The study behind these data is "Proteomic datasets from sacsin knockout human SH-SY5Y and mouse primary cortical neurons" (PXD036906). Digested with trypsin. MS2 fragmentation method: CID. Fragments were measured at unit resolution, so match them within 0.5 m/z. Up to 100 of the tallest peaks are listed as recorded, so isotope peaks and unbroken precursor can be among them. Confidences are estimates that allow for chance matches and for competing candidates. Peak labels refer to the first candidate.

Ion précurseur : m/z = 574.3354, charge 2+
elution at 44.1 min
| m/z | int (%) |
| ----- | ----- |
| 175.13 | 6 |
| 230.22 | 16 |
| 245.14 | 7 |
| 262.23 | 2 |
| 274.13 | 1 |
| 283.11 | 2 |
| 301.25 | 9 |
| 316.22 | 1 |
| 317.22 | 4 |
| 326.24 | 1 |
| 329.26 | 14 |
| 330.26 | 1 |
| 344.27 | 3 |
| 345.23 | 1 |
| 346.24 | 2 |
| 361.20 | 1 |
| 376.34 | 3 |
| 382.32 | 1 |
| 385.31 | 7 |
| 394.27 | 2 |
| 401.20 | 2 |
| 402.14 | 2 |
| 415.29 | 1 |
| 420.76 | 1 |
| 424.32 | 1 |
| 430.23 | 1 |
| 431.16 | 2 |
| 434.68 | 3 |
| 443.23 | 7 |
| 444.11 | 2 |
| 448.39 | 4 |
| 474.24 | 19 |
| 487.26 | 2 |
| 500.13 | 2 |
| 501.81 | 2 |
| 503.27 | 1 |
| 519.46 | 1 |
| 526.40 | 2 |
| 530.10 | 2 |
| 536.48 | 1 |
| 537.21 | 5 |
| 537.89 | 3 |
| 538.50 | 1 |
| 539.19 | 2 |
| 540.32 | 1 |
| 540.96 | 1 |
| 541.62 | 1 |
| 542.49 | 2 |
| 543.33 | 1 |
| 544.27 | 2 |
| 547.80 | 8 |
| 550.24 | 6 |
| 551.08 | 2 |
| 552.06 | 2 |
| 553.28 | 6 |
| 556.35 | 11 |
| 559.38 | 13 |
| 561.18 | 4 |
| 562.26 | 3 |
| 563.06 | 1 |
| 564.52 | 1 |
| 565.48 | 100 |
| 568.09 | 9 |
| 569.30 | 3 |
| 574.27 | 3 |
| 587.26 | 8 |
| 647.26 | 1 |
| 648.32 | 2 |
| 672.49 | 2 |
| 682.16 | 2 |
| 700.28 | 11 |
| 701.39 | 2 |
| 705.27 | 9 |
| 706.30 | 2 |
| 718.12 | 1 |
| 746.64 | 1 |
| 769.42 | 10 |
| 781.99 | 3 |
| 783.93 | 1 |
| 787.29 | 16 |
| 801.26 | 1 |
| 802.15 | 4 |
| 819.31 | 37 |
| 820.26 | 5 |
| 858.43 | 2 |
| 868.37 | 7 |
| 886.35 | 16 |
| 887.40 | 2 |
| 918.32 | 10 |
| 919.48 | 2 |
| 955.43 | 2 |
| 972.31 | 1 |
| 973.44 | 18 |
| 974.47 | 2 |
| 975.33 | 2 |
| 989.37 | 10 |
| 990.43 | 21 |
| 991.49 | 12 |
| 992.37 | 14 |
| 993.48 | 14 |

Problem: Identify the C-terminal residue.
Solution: It is arginine (R).

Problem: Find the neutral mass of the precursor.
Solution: The expression (m/z − 1.00728) × 2 evaluates to 1146.656 Da.

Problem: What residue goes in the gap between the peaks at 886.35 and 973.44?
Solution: For a gap of 87.09, the match is serine (S), with residue mass 87.03.

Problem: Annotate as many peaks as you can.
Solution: 175.13 y1, 561.18 y5, 648.32 y6, 705.27 y7, 819.31 y8, 329.26 b1, 443.23 b2, 587.26 b4, 700.28 b5, 787.29 b6, 886.35 b7, 973.44 b8, 431.16 y4-NH3, 544.27 y5-NH3, 769.42 b6-H2O, 868.37 b7-H2O, 301.25 a1, 565.48 precursor-H2O 2+, 444.11 b2 M+1, 701.39 b5 M+1, 706.30 y7 M+1, 820.26 y8 M+1, 887.40 b7 M+1, 974.47 b8 M+1

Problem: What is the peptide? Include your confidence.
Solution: [+229.1629]-VNGSLSVSR
P(correct): 0.99
Other contenders: -

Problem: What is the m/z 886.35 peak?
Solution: At m/z 886.35 the ion is b7, which denotes the first 7 residues (VNGSLSV), charge 1+.

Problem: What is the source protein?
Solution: Protein phosphatase 1E (Ppm1e, Q80TL0), residues 390 to 398.